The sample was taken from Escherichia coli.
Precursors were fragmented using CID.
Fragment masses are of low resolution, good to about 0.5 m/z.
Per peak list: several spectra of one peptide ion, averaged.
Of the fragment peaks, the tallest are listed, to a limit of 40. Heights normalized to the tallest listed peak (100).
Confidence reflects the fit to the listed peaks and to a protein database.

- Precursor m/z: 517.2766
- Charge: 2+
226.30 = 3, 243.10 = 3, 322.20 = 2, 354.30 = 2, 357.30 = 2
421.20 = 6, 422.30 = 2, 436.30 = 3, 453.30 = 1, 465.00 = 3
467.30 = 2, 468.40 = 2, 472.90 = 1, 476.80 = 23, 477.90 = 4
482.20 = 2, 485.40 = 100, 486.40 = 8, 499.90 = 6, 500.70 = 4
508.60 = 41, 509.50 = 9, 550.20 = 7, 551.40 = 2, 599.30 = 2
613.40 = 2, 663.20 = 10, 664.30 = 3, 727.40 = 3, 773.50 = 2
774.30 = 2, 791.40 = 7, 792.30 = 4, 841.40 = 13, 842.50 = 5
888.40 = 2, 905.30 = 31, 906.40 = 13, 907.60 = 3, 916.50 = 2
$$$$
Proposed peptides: none found